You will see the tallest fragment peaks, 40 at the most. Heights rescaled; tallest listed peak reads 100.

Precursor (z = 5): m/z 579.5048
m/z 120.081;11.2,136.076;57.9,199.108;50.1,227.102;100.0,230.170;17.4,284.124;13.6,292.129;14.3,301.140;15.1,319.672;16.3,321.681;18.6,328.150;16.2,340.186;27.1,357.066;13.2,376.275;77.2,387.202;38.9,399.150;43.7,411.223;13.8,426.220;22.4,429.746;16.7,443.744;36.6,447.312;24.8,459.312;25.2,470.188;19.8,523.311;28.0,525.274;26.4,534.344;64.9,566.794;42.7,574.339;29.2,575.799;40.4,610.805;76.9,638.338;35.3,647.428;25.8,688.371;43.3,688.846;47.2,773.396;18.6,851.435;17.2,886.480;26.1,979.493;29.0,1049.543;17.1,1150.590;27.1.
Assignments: 120.081 is imm. F, 136.076 is imm. Y, 199.108 is TP internal, 227.102 is PE internal, 230.170 is cleaved tag, 284.124 is PEG internal, 319.672 is y3(2+), 321.681 is b3(2+), 328.150 is TPE internal, 340.186 is PEI internal, 376.275 is y1, 387.202 is b4(2+), 399.150 is PEGD internal, 411.223 is PEIA internal, 443.744 is b5(2+), 459.312 is y2-CH4SO, 470.188 is PEGDA internal, 523.311 is y2, 525.274 is b6(2+), 566.794 is b7-H2O(2+), 574.339 is y3-CH4SO, 575.799 is b7(2+), 610.805 is y9(2+), 638.338 is y3, 688.846 is b9(2+), 773.396 is b4, 886.480 is b5, 1049.543 is b6, 1150.590 is b7
Candidates: {"(tmt)-HFQMIYTPEIALPEGDALDM(ox)K(tmt)": "99%"}
Mods: a TMT 6/10/11-plex tag on the N-terminus, oxidation on M20 and a TMT 6/10/11-plex tag on K21
Chemical formula: C125[13C]8H207N27[15N]2O38S2
Monoisotopic mass: 2892.4807 Da
Precursor mass error: +2.4 ppm
Explained intensity: 78%
Backbone bonds with an ion: 10 of 20
Source protein: DUF4198 domain-containing protein (DQK91_18590, A0A6P1ZCS2)
Position in protein: 21-41
Organism: Oceanidesulfovibrio marinus
Residues whose order the peaks leave open: H1-Q3, P8-E9, I10-L12, P13-L18

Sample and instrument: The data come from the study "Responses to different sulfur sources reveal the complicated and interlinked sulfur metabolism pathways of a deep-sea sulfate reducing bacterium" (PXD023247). Taxon: Oceanidesulfovibrio marinus. Conditions of this sample: run type: fraction series; strain: CS1; material: cells. The digestion used trypsin. Spectra were recorded on Q Exactive Plus using HCD fragmentation.